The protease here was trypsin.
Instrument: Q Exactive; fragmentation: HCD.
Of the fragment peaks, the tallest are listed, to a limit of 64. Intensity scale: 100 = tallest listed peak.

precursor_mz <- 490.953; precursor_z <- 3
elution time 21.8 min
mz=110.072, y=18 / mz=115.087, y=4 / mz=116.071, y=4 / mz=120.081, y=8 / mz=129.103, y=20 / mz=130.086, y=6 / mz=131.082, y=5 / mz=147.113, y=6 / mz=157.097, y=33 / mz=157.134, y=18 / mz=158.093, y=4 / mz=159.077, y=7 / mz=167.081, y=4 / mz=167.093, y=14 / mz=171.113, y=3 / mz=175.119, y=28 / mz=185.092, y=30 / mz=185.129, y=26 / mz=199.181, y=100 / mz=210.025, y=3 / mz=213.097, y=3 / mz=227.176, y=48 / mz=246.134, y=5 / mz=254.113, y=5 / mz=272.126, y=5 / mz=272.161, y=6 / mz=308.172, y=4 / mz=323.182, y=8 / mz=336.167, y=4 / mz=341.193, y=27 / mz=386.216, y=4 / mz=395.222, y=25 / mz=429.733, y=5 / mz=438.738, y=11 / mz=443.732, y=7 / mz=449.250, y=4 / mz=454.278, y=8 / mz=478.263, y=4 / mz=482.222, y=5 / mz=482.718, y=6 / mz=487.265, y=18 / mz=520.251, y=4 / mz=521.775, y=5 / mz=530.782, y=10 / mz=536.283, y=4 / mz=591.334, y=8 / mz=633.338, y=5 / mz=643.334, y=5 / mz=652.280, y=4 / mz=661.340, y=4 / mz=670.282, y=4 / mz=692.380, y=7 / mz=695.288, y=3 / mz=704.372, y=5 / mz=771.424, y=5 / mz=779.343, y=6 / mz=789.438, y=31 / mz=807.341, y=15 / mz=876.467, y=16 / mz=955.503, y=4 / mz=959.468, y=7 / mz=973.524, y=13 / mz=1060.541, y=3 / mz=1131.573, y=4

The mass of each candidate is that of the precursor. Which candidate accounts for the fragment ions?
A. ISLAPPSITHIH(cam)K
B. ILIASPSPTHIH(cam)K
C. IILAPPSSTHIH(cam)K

B, namely ILIASPSPTHIH(cam)K.

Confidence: fairly confident
Peaks accounted for:
immonium H: 110.072
y1-H2O: 129.103
y1-NH3: 130.086
int(AS-CO): 131.082
y1: 147.113
int(SP-CO): 157.097
int(IA-CO): 157.134
int(AS): 159.077
int(SP-H2O): 167.081
int(SP): 185.092
int(IA): 185.129
a2: 199.181
b2: 227.176
int(SPS-H2O): 254.113
int(SPS): 272.126
int(IAS): 272.161
int(IH(cam)): 308.172
y2-H2O: 323.182
int(PTH): 336.167
y2: 341.193
y6-H2O++: 386.216
y6++: 395.222
y7-H2O++: 429.733
y7++: 438.738
int(PTHI): 449.250
y3: 454.278
y8-H2O++: 478.263
y8++: 487.265
int(PSPTH): 520.251
y9-H2O++: 521.775
y9++: 530.782
y4: 591.334
int(PSPTHI): 633.338
int(PTHIH(cam)): 643.334
y5: 692.380
y6-H2O: 771.424
y6: 789.438
y7: 876.467
y8-H2O: 955.503
y8: 973.524